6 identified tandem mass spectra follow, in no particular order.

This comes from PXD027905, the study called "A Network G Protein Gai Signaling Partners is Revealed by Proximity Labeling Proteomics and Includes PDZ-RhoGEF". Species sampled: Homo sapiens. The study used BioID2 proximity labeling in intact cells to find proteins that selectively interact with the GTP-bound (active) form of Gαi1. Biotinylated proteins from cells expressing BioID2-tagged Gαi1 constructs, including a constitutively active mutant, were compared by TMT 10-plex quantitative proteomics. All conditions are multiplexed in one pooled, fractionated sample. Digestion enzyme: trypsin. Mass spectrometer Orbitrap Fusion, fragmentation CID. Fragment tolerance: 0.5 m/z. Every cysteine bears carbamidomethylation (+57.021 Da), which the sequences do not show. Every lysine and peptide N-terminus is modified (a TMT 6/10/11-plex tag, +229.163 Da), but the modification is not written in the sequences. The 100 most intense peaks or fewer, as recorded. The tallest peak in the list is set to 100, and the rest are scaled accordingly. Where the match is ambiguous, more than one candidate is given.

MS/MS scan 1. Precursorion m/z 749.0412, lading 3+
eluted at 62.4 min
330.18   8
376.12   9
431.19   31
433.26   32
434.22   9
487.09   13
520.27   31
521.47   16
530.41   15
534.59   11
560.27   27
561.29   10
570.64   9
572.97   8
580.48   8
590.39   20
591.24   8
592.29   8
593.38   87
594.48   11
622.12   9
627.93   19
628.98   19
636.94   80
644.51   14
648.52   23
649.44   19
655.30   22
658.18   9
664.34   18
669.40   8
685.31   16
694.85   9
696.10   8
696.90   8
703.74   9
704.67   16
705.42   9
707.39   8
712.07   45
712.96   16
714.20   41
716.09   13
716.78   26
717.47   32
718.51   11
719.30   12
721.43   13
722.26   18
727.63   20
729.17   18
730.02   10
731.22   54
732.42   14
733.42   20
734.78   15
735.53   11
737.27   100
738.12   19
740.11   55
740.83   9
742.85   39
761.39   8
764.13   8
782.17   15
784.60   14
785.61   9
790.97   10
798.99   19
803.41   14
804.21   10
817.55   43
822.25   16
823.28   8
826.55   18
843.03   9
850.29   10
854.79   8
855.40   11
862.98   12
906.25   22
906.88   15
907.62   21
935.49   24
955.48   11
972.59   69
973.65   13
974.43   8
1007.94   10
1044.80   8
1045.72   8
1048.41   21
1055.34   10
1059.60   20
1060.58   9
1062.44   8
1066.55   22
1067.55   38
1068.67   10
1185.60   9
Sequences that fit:
- QSDQDMNHSPNIQSGK via the M+1 peak 99%
PTMs: only the fixed ones; Chemical formula: C86[13C]8H152N26[15N]2O33S; Source protein: Centrosome-associated protein 350 (CEP350, Q5VT06); Taxon: Homo sapiens
Identified fragments:
330.18: a1
433.26: y2
434.22: y2 13C
520.27: y3
530.41: y8^2
560.27: b3
561.29: b3 13C
593.38: b8^2
636.94: b9^2
648.52: y4
685.31: b10^2
721.43: y11^2
761.39: y5
798.99: b12^2
803.41: b5
843.03: y13^2
862.98: b13^2
955.48: y7-NH3
972.59: y7
973.65: y7 13C
1048.41: b7
1059.60: y8
1060.58: y8 13C

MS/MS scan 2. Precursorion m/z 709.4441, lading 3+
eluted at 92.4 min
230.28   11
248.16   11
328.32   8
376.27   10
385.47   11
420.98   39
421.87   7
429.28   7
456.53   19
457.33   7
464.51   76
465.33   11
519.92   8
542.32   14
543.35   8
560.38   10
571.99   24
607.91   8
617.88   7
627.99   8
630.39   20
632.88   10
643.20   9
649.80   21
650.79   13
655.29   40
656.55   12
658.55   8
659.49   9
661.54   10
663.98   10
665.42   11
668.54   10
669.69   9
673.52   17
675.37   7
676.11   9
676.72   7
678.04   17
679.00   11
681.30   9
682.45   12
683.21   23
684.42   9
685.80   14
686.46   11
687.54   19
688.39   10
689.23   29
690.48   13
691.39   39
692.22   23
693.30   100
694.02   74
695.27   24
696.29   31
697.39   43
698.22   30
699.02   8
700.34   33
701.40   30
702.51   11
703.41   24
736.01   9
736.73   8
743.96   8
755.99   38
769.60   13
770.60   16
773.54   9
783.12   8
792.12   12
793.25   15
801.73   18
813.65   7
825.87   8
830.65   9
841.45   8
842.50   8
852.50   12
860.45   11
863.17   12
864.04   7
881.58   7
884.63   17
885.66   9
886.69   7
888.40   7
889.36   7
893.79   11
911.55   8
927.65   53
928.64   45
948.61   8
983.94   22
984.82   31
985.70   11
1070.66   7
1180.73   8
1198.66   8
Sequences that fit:
- QAIINAAASQPPKK via the M+2 peak 85%
- QAIIN(deam)AAASQPPKK via the M+1 peak 10%
PTMs: only the fixed ones; Chemical formula: C87[13C]12H169N22[15N]3O25; Source protein: Zinc finger protein 532 (ZNF532, Q9HCE3); Taxon: Homo sapiens
Identified fragments, assuming the first:
376.27: y1
420.98: b6^2
429.28: b2
456.53: b7^2
464.51: y4^2
542.32: b3
571.99: y6^2
643.20: y8^2
655.29: b4
696.29: b12^2
769.60: b5
783.12: y11-H2O^2
792.12: y11^2
813.65: y3-NH3
830.65: y3
911.55: b7
927.65: y4

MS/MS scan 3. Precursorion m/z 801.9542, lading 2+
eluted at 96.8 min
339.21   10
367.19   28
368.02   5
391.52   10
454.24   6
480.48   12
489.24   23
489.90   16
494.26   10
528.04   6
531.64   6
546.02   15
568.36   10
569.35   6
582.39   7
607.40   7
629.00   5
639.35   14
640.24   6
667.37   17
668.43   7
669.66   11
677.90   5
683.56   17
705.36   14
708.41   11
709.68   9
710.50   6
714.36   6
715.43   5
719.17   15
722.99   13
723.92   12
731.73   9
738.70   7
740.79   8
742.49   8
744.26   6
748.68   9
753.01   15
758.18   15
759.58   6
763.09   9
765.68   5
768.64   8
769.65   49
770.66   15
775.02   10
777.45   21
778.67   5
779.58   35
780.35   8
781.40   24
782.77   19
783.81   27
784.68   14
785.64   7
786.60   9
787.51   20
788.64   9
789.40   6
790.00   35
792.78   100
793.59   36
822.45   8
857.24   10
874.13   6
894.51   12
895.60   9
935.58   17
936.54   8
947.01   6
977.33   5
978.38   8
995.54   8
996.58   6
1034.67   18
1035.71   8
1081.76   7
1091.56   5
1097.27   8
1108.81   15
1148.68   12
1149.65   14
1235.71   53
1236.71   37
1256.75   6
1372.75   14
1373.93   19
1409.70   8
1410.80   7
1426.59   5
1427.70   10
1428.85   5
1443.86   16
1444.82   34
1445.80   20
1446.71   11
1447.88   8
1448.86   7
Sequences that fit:
- HSNVNLTIFTAR via the M+1 peak 99%
PTMs: only the fixed ones; Chemical formula: C68[13C]4H117N20[15N]O20
Identified fragments:
339.21: a1
367.19: b1
368.02: b1 13C
454.24: b2
494.26: y4
568.36: b3
607.40: y5
639.35: a4
667.37: b4
668.43: b4 13C
708.41: y6
781.40: b5
792.78: p-H2O^2
894.51: b6
895.60: b6 13C
935.58: y8
936.54: y8 13C
995.54: b7
996.58: b7 13C
1034.67: y9
1035.71: y9 13C
1091.56: b8-NH3
1148.68: y10
1235.71: y11
1236.71: y11 13C
1409.70: b11-H2O
1427.70: b11
1428.85: b11 13C

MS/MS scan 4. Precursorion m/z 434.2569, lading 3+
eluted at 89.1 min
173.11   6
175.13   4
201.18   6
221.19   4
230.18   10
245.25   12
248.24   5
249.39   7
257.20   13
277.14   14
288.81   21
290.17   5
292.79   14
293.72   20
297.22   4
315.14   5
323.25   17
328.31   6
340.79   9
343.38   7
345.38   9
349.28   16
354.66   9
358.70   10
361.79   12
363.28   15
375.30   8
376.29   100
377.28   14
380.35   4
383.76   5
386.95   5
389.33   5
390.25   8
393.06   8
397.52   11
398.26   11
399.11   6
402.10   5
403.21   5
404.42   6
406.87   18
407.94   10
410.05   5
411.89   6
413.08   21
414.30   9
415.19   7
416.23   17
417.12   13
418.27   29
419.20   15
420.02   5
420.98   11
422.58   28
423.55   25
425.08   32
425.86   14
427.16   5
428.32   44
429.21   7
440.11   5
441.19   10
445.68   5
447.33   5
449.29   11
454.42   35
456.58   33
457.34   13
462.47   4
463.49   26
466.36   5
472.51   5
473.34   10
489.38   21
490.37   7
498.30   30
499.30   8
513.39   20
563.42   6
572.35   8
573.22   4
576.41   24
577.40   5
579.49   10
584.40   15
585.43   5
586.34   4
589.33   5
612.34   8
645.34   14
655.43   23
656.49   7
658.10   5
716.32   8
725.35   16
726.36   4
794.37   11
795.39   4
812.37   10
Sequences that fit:
- LIQAFGHER via the M+1 peak 90%
PTMs: only the fixed ones; Chemical formula: C56[13C]4H95N16[15N]O15; Source protein: Centrosome-associated protein ALMS1 (ALMS1, Q8TCU4); Taxon: Homo sapiens
Identified fragments:
175.13: y1
323.25: y5^2
343.38: b1
358.70: y6^2
441.19: y3
456.58: b2
498.30: y4
499.30: y4 13C
584.40: b3
585.43: b3 13C
645.34: y5
655.43: b4
656.49: b4 13C
716.32: y6

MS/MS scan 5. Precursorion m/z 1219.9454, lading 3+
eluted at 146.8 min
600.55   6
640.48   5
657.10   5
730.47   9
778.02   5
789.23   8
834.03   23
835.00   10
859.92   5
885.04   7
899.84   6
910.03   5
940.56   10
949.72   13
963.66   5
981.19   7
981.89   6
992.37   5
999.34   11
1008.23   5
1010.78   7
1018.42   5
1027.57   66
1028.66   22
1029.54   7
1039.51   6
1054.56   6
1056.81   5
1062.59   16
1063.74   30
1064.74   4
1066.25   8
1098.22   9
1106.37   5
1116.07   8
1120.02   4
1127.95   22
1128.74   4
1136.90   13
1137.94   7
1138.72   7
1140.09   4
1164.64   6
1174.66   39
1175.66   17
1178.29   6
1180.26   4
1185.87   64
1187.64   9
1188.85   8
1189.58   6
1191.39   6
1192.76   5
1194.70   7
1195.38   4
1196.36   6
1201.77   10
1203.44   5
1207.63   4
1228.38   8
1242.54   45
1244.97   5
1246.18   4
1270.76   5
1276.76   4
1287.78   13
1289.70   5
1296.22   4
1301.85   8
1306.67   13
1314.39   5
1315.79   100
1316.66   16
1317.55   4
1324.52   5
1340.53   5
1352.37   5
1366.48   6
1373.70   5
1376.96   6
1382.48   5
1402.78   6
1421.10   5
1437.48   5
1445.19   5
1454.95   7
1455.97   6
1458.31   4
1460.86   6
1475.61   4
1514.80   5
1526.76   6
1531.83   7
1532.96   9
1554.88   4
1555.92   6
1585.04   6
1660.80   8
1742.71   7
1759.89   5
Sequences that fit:
- QSTCSPGDHIIEITEVEEDLFPAETVELLR via the M+1 peak 99%
PTMs: only the fixed ones; Chemical formula: C156[13C]4H255N38[15N]O56S; Source protein: Protein ITPRID2 (ITPRID2, P28290); Taxon: Homo sapiens
Identified fragments:
730.47: y6
940.56: b15-H2O^2
949.72: b15^2
999.34: b16^2
1027.57: y9
1028.66: y9 13C
1062.59: b8
1063.74: b17^2
1127.95: b18^2
1174.66: y10
1175.66: y10 13C
1185.87: b19^2
1242.54: b20^2
1270.76: y11-NH3
1287.78: y11
1306.67: b21-H2O^2
1315.79: b21^2
1402.78: y12
1531.83: y13
1554.88: b12
1660.80: y14
1759.89: y15

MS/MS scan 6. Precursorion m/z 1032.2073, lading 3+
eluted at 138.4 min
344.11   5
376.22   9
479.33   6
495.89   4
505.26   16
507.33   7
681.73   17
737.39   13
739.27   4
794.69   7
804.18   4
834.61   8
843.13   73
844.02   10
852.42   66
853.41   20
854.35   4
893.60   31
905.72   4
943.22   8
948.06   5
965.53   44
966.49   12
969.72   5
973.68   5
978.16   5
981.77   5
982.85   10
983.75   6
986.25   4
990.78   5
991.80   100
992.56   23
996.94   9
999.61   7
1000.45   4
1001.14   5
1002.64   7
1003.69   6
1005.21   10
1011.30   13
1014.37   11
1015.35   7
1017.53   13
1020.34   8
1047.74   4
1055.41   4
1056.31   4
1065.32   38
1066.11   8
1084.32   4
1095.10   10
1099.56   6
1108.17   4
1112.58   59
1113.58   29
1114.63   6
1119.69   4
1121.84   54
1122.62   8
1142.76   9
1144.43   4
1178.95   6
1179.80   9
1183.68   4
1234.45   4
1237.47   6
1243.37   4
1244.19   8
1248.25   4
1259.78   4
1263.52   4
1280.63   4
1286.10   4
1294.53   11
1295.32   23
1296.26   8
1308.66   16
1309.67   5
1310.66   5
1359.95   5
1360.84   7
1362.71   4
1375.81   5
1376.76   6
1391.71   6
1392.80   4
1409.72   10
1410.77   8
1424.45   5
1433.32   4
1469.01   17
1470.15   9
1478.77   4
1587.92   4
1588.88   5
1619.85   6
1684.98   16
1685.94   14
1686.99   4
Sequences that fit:
- NYTEDIFPVTPPELEETIRDEK via the M+1 peak 99%
PTMs: only the fixed ones; Chemical formula: C133[13C]8H219N29[15N]2O46; Source protein: Ligand-dependent nuclear receptor-interacting factor 1 (LRIF1, Q5T3J3); Taxon: Homo sapiens
Identified fragments:
376.22: y1
479.33: a2
495.89: y6^2
505.26: y2
507.33: b2
681.73: y9^2
737.39: b4
794.69: y11^2
843.13: y12^2
852.42: b5
853.41: b5 13C
893.60: y13^2
943.22: y14^2
965.53: b6
966.49: b6 13C
991.80: y15^2
1065.32: y16^2
1112.58: b7
1113.58: b7 13C
1119.69: y7
1121.84: y17^2
1294.53: y20^2
1295.32: b20^2
1308.66: b9
1309.67: b9 13C
1375.81: y21^2
1391.71: b10-H2O
1409.72: b10
1410.77: b10 13C
1587.92: y11
1684.98: y12
1685.94: y12 13C